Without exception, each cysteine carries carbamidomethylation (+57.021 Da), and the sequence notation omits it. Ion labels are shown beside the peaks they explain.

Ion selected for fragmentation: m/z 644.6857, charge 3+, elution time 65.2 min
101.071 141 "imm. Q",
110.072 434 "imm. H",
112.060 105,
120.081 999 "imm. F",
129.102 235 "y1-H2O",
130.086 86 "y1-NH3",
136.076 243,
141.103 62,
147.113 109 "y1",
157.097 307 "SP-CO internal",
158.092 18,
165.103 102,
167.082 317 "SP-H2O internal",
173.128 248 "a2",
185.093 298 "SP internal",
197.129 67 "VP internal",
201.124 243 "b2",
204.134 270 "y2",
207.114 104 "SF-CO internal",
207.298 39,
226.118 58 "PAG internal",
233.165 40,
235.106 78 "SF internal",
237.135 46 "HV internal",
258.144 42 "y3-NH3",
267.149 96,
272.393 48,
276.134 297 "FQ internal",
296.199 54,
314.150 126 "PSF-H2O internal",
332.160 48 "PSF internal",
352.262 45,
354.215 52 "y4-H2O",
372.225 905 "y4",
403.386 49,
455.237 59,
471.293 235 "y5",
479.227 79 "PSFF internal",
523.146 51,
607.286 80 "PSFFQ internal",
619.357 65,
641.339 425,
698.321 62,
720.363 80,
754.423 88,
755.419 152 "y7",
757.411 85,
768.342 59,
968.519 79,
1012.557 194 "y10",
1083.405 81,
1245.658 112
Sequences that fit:
* LSPSFFQISGLFHVPAGK, 90%
PTMs: none; Elemental formula: C93H138N22O23; Theoretical neutral mass: 1931.0305 Da; Cleavages seen: 7 of 17; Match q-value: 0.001; Measured neutral mass: 1931.035 Da; Stretches of unproven order: L1-S2, P3-I8, S9-L11, F12-H13, P15-A16

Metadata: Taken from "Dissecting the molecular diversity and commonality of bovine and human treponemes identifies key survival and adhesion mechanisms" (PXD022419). Recorded for this sample: organism: Treponema pedis; material: cell pellet. Proteins were subjected to digestion with trypsin. The instrument in this experiment was Q Exactive.